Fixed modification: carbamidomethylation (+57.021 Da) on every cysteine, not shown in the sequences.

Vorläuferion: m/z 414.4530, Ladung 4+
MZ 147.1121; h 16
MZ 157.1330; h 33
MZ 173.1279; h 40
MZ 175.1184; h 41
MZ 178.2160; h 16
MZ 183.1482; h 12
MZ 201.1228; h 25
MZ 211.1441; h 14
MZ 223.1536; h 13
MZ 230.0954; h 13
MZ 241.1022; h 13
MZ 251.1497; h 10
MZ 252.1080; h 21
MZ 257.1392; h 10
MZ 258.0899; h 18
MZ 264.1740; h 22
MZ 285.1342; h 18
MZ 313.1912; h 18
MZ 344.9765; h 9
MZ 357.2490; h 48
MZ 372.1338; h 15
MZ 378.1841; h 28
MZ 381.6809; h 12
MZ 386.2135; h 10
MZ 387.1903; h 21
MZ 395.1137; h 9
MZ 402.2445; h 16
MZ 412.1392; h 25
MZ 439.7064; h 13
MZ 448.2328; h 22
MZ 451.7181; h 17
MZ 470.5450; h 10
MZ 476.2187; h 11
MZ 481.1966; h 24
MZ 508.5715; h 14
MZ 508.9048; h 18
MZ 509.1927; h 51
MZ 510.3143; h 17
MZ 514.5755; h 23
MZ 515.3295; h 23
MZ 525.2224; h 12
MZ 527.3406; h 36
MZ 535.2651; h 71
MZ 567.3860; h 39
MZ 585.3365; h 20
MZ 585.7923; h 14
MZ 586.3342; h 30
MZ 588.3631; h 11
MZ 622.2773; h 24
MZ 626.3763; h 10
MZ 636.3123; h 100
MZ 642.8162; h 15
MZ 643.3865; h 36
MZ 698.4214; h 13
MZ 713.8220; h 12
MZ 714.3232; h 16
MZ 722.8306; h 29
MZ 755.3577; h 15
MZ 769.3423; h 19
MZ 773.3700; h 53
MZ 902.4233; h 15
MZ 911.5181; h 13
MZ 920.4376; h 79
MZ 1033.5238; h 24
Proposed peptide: LPCNHIFHTSCLR [99%]
PTMs: only the fixed ones | Precursor mass error: -2.4 ppm | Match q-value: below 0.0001 | Species: Homo sapiens | Observed mass: 1653.783 Da | Stretches of unproven order: C11-L12
Marked peaks: 175.1184 -> y1 | 183.1482 -> a2 | 211.1441 -> b2 | 223.1536 -> internal HI-CO | 230.0954 -> internal PC-CO | 251.1497 -> internal HI | 252.1080 -> internal NH | 257.1392 -> internal FH-CO | 258.0899 -> internal PC | 285.1342 -> internal FH | 372.1338 -> internal PCN | 378.1841 -> y6-H2O 2+ | 387.1903 -> y6 2+ | 412.1392 -> internal CNH | 448.2328 -> y3 | 451.7181 -> y7-H2O 2+ | 509.1927 -> internal PCNH | 514.5755 -> y12 3+ | 525.2224 -> internal CNHI | 535.2651 -> y4 | 585.7923 -> y9 2+ | 622.2773 -> b5 | 636.3123 -> y5 | 642.8162 -> y10 2+ | 713.8220 -> y11-H2O 2+ | 714.3232 -> y11-NH3 2+ | 722.8306 -> y11 2+ | 755.3577 -> y6-H2O | 769.3423 -> internal PCNHIF | 773.3700 -> y6 | 902.4233 -> y7-H2O | 920.4376 -> y7 | 1033.5238 -> y8

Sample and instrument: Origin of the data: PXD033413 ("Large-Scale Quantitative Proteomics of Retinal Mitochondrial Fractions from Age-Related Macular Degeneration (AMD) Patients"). Sample origin: Homo sapiens. Sample conditions: material: retinal pigment epithelium, organelle-enriched fraction; clinical group: early AMD (Minnesota Grading System stage 2). Proteolysis was carried out with trypsin. The mass spectrometer used for acquisition was Orbitrap Fusion Lumos.